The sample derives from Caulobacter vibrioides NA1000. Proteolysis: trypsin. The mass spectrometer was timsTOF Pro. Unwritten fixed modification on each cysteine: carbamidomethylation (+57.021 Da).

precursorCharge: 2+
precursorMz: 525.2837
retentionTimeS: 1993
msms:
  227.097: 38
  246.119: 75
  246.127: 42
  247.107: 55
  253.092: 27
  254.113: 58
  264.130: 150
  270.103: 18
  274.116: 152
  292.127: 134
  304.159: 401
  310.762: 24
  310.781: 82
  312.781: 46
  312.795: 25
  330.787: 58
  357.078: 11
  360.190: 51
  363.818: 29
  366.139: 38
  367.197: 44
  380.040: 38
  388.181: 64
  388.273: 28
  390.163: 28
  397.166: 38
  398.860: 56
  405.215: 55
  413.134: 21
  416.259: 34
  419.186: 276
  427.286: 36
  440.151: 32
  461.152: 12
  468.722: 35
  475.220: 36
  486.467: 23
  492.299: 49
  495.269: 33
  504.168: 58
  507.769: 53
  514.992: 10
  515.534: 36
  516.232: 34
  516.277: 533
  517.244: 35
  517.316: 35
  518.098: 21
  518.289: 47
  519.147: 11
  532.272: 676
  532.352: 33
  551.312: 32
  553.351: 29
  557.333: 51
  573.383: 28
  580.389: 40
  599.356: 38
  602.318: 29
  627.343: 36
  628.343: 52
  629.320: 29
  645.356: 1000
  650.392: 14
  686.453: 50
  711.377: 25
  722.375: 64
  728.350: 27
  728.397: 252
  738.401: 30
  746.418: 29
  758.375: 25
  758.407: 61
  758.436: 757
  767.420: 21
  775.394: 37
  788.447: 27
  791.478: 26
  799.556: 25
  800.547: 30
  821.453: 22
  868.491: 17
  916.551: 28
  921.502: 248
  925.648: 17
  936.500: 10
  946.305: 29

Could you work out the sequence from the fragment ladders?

Precursor neutral mass is 1048.553 Da (m/z 525.2837, charge state 2+).

The y ladder begins at 19.018 (water plus a proton) and is read from the C-terminus:
y2 304.159: +285.141 = a mass that would fit E + R, or V + W
y3 419.186: +115.027 = D
y4 532.272: +113.086 = L/I
y5 645.356: +113.084 = L/I
y6 758.436: +113.080 = L/I
y7 921.502: +163.066 = Y
MH+ - last y ion: 128.06 = Q

We read the b series from the N-terminus, starting from a proton (1.007):
b2 292.127: +291.120 = a mass that would fit Q + Y
b3 405.215: +113.088 = L/I
b4 518.289: +113.074 = L/I
b6 746.418: +228.129 = a mass that would fit D + L/I, or E + V
Gap from the last b ion to MH+ - H2O: 285.13 = a mass that would fit E + R, or V + W

Putting the steps together: QYLLLD<285.141>. This is not a full sequence. Leu and Ile weigh the same, so both are written L.

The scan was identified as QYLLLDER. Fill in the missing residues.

285.141 = ER (calculated 285.144)
Whole peptide: calculated 1048.555 Da, measured 1048.553.

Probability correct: 0.99
Interpreted peaks: 264.130 a2, 274.116 b2-H2O, 292.127 b2, 304.159 y2, 388.181 b3-NH3, 405.215 b3, 419.186 y3, 516.277 precursor-H2O^2, 518.289 b4, 532.272 y4, 627.343 y5-H2O, 645.356 y5, 728.397 b6-H2O, 746.418 b6, 758.436 y6, 921.502 y7